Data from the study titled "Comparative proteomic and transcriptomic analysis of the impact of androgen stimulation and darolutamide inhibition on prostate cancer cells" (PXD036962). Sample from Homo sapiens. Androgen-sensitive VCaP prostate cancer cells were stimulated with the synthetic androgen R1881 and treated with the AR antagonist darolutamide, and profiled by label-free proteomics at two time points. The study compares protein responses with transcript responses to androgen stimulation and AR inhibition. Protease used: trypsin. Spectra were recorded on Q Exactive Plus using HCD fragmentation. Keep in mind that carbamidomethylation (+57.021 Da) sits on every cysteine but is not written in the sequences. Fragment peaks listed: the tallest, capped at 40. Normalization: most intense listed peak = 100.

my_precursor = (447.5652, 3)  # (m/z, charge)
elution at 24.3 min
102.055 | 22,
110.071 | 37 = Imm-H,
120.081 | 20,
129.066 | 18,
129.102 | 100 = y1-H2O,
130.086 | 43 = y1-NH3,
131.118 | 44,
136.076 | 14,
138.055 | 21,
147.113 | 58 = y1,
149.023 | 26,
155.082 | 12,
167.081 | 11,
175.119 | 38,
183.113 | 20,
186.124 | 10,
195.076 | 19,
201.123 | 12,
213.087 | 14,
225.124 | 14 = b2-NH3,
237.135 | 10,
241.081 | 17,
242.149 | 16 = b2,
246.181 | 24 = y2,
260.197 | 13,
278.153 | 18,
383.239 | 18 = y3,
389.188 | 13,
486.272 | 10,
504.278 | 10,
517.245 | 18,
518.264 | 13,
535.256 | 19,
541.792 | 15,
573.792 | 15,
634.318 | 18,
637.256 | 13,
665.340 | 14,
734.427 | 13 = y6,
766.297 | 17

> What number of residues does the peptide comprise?
It contains 11 residues.

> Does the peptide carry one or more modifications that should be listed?
Yes, record oxidation on M4 and oxidation on M5.

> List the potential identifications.
#1 LQAM[Oxidation]M[Oxidation]THLHVK [confident]

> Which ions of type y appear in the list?
y1, y2, y3 and y6.

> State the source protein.
Forkhead box protein P1 (FOXP1, Q9H334), residues 362 to 372.

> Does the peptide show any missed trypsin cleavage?
No missed sites.